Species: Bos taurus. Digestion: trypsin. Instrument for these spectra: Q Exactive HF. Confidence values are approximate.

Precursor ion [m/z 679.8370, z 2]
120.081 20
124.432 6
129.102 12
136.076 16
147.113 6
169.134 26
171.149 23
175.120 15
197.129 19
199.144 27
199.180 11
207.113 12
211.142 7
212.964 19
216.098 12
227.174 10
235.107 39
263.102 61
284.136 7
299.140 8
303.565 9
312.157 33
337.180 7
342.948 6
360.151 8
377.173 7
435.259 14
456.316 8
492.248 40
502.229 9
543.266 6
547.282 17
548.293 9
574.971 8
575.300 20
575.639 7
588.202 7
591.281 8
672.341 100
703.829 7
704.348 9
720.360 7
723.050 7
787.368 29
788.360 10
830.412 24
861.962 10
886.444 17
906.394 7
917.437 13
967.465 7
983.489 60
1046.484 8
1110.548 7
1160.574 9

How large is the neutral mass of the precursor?
Taking the proton mass 1.00728 off the m/z and then multiplying by 2 gives 1357.659 Da.

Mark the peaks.
- y1 +R, 175.120
- y7, 672.341
- y8 +D, 787.368
- y9 +V, 886.444
- y10 +P, 983.489
- y10^2, 492.248
- b2 +DF, 263.102
- a2, 235.107
- PV-28 internal, 169.134
- PV internal, 197.129
- LP internal, 211.142
- PVD internal, 312.157
- imm. F, 120.081

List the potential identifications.
DFLPVDPAASNGR, probability 99%

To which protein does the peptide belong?
Receptor-type tyrosine-protein phosphatase F (PTPRF, A7MBJ4), residues 171 to 183.

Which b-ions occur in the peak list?
b2.